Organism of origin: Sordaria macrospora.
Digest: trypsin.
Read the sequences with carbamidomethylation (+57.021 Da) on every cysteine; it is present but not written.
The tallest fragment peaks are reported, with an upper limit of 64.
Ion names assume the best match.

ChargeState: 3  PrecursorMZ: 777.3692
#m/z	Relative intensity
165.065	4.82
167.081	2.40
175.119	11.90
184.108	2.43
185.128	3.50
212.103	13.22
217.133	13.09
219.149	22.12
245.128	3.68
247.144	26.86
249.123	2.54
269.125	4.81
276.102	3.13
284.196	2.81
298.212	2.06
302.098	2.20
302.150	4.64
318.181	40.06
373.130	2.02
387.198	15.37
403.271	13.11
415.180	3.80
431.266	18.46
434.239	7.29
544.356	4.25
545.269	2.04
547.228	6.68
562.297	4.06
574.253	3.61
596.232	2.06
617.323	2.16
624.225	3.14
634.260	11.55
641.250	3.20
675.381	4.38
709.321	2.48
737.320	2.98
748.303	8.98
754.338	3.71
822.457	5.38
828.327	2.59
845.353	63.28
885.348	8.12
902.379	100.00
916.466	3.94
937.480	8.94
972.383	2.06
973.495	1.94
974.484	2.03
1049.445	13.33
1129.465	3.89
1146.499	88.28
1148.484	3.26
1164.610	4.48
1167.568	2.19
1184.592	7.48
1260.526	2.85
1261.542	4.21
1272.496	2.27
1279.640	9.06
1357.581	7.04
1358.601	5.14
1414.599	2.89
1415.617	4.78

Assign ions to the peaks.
[(175.12, "y1"), (387.20, "y3"), (547.23, "y4"), (634.26, "y5"), (748.30, "y6"), (845.35, "y7"), (902.38, "y8"), (1049.45, "y9"), (1146.50, "y10"), (1260.53, "y11"), (1357.58, "y12"), (1414.60, "y13"), (247.14, "b2"), (318.18, "b3"), (431.27, "b4"), (916.47, "b9"), (973.50, "b10"), (1184.59, "b12"), (828.33, "y7-NH3"), (885.35, "y8-NH3"), (1129.47, "y10-NH3"), (1167.57, "b12-NH3"), (219.15, "a2"), (403.27, "a4"), (184.11, "internal-PN-CO"), (185.13, "internal-AI"), (212.10, "internal-PN"), (217.13, "internal-PF-CO"), (245.13, "internal-PF"), (269.13, "internal-GPN"), (284.20, "internal-VAI"), (298.21, "internal-AII"), (302.10, "internal-GED"), (302.15, "internal-PFG"), (415.18, "internal-IGED")]

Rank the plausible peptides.
FVAIIGEDAGPNPFGPNSCPDR, 0.99
Looks chimeric with: M[Oxidation]QDNLDFLQWTK (2+, m/z 777.87): b2 276.10, y3 434.24, y4 562.30, y5 675.38, y7 937.48, y9 1164.61